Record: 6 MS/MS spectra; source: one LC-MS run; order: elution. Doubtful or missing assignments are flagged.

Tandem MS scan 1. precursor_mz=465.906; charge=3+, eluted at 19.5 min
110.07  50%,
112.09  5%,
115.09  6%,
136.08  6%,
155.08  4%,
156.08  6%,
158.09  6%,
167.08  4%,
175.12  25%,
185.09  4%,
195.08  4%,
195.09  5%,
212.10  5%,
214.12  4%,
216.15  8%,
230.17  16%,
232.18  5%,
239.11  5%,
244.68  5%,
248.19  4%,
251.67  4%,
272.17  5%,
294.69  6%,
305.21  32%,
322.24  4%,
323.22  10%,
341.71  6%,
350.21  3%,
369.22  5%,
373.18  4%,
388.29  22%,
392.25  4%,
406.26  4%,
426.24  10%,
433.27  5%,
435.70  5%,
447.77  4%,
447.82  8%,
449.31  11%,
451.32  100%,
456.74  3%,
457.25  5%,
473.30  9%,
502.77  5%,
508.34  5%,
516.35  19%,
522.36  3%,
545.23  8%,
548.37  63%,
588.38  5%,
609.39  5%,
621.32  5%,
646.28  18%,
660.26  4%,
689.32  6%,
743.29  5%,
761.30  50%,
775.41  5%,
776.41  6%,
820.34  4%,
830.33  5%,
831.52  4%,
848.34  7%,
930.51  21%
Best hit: TDRGTDDSPK[TMTpro]
Confidence: 0.98
Modified residues: a TMTpro tag on K10; Cleavages seen: 5 of 9; Order not fixed by the main ion series: T1-R3, G4-D6
Ion assignments:
110.07  50% (unassigned),
112.09  5% (Imm-R-NH3),
115.09  6% (unassigned),
136.08  6% (unassigned),
155.08  4% (unassigned),
156.08  6% (unassigned),
158.09  6% (unassigned),
167.08  4% (unassigned),
175.12  25% (unassigned),
185.09  4% (unassigned),
195.08  4% (unassigned),
195.09  5% (unassigned),
212.10  5% (unassigned),
214.12  4% (unassigned),
216.15  8% (unassigned),
230.17  16% (unassigned),
232.18  5% (unassigned),
239.11  5% (unassigned),
244.68  5% (unassigned),
248.19  4% (unassigned),
251.67  4% (unassigned),
272.17  5% (unassigned),
294.69  6% (unassigned),
305.21  32% (tag ion),
322.24  4% (unassigned),
323.22  10% (unassigned),
341.71  6% (unassigned),
350.21  3% (unassigned),
369.22  5% (unassigned),
373.18  4% (b3),
388.29  22% (unassigned),
392.25  4% (unassigned),
406.26  4% (unassigned),
426.24  10% (unassigned),
433.27  5% (unassigned),
435.70  5% (unassigned),
447.77  4% (unassigned),
447.82  8% (unassigned),
449.31  11% (unassigned),
451.32  100% (y1),
456.74  3% (unassigned),
457.25  5% (unassigned),
473.30  9% (unassigned),
502.77  5% (unassigned),
508.34  5% (unassigned),
516.35  19% (unassigned),
522.36  3% (unassigned),
545.23  8% (unassigned),
548.37  63% (y2),
588.38  5% (unassigned),
609.39  5% (unassigned),
621.32  5% (unassigned),
646.28  18% (b6),
660.26  4% (unassigned),
689.32  6% (unassigned),
743.29  5% (b7-H2O),
761.30  50% (b7),
775.41  5% (unassigned),
776.41  6% (unassigned),
820.34  4% (a8),
830.33  5% (b8-H2O),
831.52  4% (unassigned),
848.34  7% (b8),
930.51  21% (unassigned)

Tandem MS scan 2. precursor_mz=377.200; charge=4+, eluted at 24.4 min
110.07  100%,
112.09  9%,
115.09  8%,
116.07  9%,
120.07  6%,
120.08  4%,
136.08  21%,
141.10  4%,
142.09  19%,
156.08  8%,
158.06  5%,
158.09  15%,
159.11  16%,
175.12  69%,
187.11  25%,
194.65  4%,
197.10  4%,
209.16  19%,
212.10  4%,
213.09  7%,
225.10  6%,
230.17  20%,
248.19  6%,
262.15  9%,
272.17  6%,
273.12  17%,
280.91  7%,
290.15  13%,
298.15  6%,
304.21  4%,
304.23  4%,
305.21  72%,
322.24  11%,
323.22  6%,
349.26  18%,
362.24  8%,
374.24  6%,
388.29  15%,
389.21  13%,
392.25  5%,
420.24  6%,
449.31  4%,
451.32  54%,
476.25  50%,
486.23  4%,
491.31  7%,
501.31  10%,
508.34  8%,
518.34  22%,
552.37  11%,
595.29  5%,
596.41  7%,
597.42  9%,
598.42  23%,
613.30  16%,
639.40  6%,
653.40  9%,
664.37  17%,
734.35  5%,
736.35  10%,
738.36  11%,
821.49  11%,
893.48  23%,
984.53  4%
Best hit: [TMTpro]-GRYPN[Deamidated]HSVDR
Confidence: 0.98
Modified residues: a TMTpro tag on the N-terminus and deamidation on N5; Cleavages seen: 7 of 9; Protein: Scaffold attachment factor B1 (Safb, D3YXK2); Order not fixed by the main ion series: Y3-N5
Ion assignments:
110.07  100% (Imm-H),
112.09  9% (Imm-R-NH3),
115.09  8% (unassigned),
116.07  9% (unassigned),
120.07  6% (unassigned),
120.08  4% (unassigned),
136.08  21% (Imm-Y),
141.10  4% (unassigned),
142.09  19% (unassigned),
156.08  8% (unassigned),
158.06  5% (unassigned),
158.09  15% (y1-NH3),
159.11  16% (internal SV-CO),
175.12  69% (y1),
187.11  25% (internal SV),
194.65  4% (unassigned),
197.10  4% (internal HS-CO),
209.16  19% (unassigned),
212.10  4% (unassigned),
213.09  7% (internal PN[Deamidated]),
225.10  6% (internal HS),
230.17  20% (unassigned),
248.19  6% (unassigned),
262.15  9% (unassigned),
272.17  6% (unassigned),
273.12  17% (y2-NH3),
280.91  7% (unassigned),
290.15  13% (y2),
298.15  6% (y5-H2O++),
304.21  4% (unassigned),
304.23  4% (unassigned),
305.21  72% (tag ion),
322.24  11% (unassigned),
323.22  6% (unassigned),
349.26  18% (unassigned),
362.24  8% (b1),
374.24  6% (unassigned),
388.29  15% (unassigned),
389.21  13% (y3),
392.25  5% (unassigned),
420.24  6% (unassigned),
449.31  4% (unassigned),
451.32  54% (unassigned),
476.25  50% (y4),
486.23  4% (unassigned),
491.31  7% (unassigned),
501.31  10% (b2-NH3),
508.34  8% (unassigned),
518.34  22% (b2),
552.37  11% (unassigned),
595.29  5% (y5-H2O),
596.41  7% (unassigned),
597.42  9% (unassigned),
598.42  23% (unassigned),
613.30  16% (y5),
639.40  6% (unassigned),
653.40  9% (a3),
664.37  17% (b3-NH3),
734.35  5% (unassigned),
736.35  10% (unassigned),
738.36  11% (unassigned),
821.49  11% (unassigned),
893.48  23% (b5),
984.53  4% (unassigned)

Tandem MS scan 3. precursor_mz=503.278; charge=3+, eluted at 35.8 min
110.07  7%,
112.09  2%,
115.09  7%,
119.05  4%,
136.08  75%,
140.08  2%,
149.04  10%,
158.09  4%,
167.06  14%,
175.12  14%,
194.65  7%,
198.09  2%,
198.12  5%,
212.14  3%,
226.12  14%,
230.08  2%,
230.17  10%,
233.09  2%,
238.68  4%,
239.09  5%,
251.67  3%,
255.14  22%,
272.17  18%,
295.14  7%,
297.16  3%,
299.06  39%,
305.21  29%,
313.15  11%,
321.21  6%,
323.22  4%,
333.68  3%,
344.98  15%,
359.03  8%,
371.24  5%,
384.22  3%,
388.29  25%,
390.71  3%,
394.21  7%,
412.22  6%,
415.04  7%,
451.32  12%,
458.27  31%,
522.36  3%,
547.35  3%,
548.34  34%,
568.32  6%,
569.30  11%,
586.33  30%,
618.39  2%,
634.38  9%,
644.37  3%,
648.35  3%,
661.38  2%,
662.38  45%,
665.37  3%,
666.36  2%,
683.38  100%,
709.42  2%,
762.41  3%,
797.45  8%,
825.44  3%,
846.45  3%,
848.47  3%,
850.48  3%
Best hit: K[TMTpro]DNYPQSVPR
Confidence: 0.90
Alternatives: [TMTpro]-KDNYPQSVPR (0.05)
The peaks do not settle the modification site.
Modified residues: a TMTpro tag on K1; Cleavages seen: 8 of 9; Protein: Unconventional myosin-Ic (Myo1c, Q9WTI7); Order not fixed by the main ion series: K1-D2
Ion assignments, assuming the first:
110.07  7% (unassigned),
112.09  2% (Imm-R-NH3),
115.09  7% (unassigned),
119.05  4% (unassigned),
136.08  75% (Imm-Y),
140.08  2% (unassigned),
149.04  10% (unassigned),
158.09  4% (y1-NH3),
167.06  14% (unassigned),
175.12  14% (y1),
194.65  7% (unassigned),
198.09  2% (unassigned),
198.12  5% (internal PQ-CO),
212.14  3% (unassigned),
226.12  14% (internal PQ),
230.08  2% (internal DN),
230.17  10% (unassigned),
233.09  2% (unassigned),
238.68  4% (unassigned),
239.09  5% (unassigned),
251.67  3% (unassigned),
255.14  22% (y2-NH3),
272.17  18% (y2),
295.14  7% (internal PQS-H2O),
297.16  3% (unassigned),
299.06  39% (unassigned),
305.21  29% (tag ion),
313.15  11% (internal PQS),
321.21  6% (unassigned),
323.22  4% (unassigned),
333.68  3% (y6-NH3++),
344.98  15% (unassigned),
359.03  8% (unassigned),
371.24  5% (y3),
384.22  3% (unassigned),
388.29  25% (unassigned),
390.71  3% (unassigned),
394.21  7% (unassigned),
412.22  6% (internal PQSV),
415.04  7% (unassigned),
451.32  12% (unassigned),
458.27  31% (y4),
522.36  3% (unassigned),
547.35  3% (unassigned),
548.34  34% (b2),
568.32  6% (y5-H2O),
569.30  11% (unassigned),
586.33  30% (y5),
618.39  2% (unassigned),
634.38  9% (a3),
644.37  3% (b3-H2O),
648.35  3% (unassigned),
661.38  2% (unassigned),
662.38  45% (b3),
665.37  3% (y6-H2O),
666.36  2% (y6-NH3),
683.38  100% (y6),
709.42  2% (unassigned),
762.41  3% (unassigned),
797.45  8% (a4),
825.44  3% (b4),
846.45  3% (y7),
848.47  3% (unassigned),
850.48  3% (unassigned)

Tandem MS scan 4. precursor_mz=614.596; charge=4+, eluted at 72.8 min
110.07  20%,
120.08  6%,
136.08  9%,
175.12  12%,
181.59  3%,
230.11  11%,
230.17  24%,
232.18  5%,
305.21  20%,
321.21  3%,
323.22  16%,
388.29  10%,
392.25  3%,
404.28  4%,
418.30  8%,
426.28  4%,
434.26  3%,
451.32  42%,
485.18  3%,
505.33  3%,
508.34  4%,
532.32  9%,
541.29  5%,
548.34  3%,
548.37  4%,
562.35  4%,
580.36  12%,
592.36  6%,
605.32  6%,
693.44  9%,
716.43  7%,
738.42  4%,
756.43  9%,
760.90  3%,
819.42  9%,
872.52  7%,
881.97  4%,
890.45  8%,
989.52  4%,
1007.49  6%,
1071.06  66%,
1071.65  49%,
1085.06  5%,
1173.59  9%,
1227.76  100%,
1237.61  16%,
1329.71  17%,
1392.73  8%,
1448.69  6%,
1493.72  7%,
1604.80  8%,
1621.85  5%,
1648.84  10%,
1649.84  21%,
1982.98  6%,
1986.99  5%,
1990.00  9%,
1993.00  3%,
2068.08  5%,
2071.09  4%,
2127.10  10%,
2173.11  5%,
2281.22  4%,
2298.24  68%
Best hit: [TMTpro]-K[TMTpro]NPDSQYGELIEK[TMTpro] with a sodium ion in place of a proton (+21.982 Da); the site is not settled
Confidence: 0.90
Protein: UMP-CMP kinase (Cmpk1, Q9DBP5)
Ion assignments:
110.07  20% (unassigned),
120.08  6% (unassigned),
136.08  9% (Imm-Y),
175.12  12% (unassigned),
181.59  3% (unassigned),
230.11  11% (unassigned),
230.17  24% (unassigned),
232.18  5% (unassigned),
305.21  20% (tag ion),
321.21  3% (unassigned),
323.22  16% (unassigned),
388.29  10% (unassigned),
392.25  3% (unassigned),
404.28  4% (unassigned),
418.30  8% (unassigned),
426.28  4% (b2++),
434.26  3% (unassigned),
451.32  42% (y1),
485.18  3% (unassigned),
505.33  3% (unassigned),
508.34  4% (unassigned),
532.32  9% (b4++),
541.29  5% (unassigned),
548.34  3% (unassigned),
548.37  4% (unassigned),
562.35  4% (y2-H2O),
580.36  12% (y2),
592.36  6% (unassigned),
605.32  6% (unassigned),
693.44  9% (y3),
716.43  7% (unassigned),
738.42  4% (unassigned),
756.43  9% (unassigned),
760.90  3% (unassigned),
819.42  9% (unassigned),
872.52  7% (unassigned),
881.97  4% (b10++),
890.45  8% (unassigned),
989.52  4% (unassigned),
1007.49  6% (unassigned),
1071.06  66% (unassigned),
1071.65  49% (unassigned),
1085.06  5% (unassigned),
1173.59  9% (unassigned),
1227.76  100% (unassigned),
1237.61  16% (unassigned),
1329.71  17% (unassigned),
1392.73  8% (y9),
1448.69  6% (unassigned),
1493.72  7% (unassigned),
1604.80  8% (y11),
1621.85  5% (a9),
1648.84  10% (unassigned),
1649.84  21% (b9),
1982.98  6% (unassigned),
1986.99  5% (unassigned),
1990.00  9% (unassigned),
1993.00  3% (unassigned),
2068.08  5% (unassigned),
2071.09  4% (unassigned),
2127.10  10% (unassigned),
2173.11  5% (unassigned),
2281.22  4% (unassigned),
2298.24  68% (unassigned)

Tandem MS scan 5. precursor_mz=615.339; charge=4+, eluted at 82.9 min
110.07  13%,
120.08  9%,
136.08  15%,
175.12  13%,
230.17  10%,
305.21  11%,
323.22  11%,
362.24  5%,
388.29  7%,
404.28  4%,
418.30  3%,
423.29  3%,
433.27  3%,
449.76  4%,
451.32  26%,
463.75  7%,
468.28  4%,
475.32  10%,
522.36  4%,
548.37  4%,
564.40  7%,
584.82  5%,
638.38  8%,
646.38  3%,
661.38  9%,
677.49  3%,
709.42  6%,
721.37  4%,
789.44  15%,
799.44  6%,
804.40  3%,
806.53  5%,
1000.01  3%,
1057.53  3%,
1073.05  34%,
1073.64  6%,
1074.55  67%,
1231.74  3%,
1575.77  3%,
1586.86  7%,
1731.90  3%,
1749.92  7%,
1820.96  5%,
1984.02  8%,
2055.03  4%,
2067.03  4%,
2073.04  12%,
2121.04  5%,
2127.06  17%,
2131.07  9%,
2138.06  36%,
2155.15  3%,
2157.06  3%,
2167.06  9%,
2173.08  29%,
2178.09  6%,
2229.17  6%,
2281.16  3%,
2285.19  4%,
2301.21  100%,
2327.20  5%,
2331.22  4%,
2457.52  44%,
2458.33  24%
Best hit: [TMTpro]-GIYAYGFEK[TMTpro]PSAIQQR plus a sodium ion in place of a proton (+21.982 Da), site not determined
Confidence: 0.40
Ion assignments:
110.07  13% (unassigned),
120.08  9% (Imm-F),
136.08  15% (Imm-Y),
175.12  13% (y1),
230.17  10% (unassigned),
305.21  11% (tag ion),
323.22  11% (unassigned),
362.24  5% (b1),
388.29  7% (unassigned),
404.28  4% (unassigned),
418.30  3% (unassigned),
423.29  3% (unassigned),
433.27  3% (unassigned),
449.76  4% (unassigned),
451.32  26% (unassigned),
463.75  7% (unassigned),
468.28  4% (unassigned),
475.32  10% (b2),
522.36  4% (unassigned),
548.37  4% (unassigned),
564.40  7% (unassigned),
584.82  5% (unassigned),
638.38  8% (b3),
646.38  3% (unassigned),
661.38  9% (unassigned),
677.49  3% (unassigned),
709.42  6% (b4),
721.37  4% (unassigned),
789.44  15% (unassigned),
799.44  6% (y7),
804.40  3% (unassigned),
806.53  5% (unassigned),
1000.01  3% (unassigned),
1057.53  3% (unassigned),
1073.05  34% (unassigned),
1073.64  6% (unassigned),
1074.55  67% (unassigned),
1231.74  3% (y8),
1575.77  3% (unassigned),
1586.86  7% (y11),
1731.90  3% (y12-H2O),
1749.92  7% (y12),
1820.96  5% (y13),
1984.02  8% (y14),
2055.03  4% (unassigned),
2067.03  4% (unassigned),
2073.04  12% (unassigned),
2121.04  5% (unassigned),
2127.06  17% (unassigned),
2131.07  9% (unassigned),
2138.06  36% (unassigned),
2155.15  3% (unassigned),
2157.06  3% (unassigned),
2167.06  9% (unassigned),
2173.08  29% (unassigned),
2178.09  6% (unassigned),
2229.17  6% (unassigned),
2281.16  3% (unassigned),
2285.19  4% (unassigned),
2301.21  100% (unassigned),
2327.20  5% (unassigned),
2331.22  4% (unassigned),
2457.52  44% (unassigned),
2458.33  24% (prec)

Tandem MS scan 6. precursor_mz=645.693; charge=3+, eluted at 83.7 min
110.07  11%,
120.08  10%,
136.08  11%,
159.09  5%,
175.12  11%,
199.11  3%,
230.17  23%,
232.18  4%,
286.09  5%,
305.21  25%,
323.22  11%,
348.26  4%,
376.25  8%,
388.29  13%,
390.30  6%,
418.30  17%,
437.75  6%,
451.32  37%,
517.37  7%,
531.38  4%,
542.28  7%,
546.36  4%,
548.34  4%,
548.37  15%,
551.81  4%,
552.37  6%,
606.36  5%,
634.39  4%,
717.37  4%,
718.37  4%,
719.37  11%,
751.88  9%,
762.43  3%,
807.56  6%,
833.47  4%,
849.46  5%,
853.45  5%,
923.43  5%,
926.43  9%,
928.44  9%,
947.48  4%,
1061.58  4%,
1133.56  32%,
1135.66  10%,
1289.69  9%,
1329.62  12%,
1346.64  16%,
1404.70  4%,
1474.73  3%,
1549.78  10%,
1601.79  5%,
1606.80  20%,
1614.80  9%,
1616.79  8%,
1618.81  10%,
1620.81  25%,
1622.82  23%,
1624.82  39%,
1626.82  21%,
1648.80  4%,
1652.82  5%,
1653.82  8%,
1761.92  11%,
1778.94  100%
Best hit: not identified

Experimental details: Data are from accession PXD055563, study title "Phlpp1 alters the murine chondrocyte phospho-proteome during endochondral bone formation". The sample was sourced from Mus musculus. Proteins were subjected to digestion with trypsin. Spectra were acquired on Orbitrap Fusion Lumos.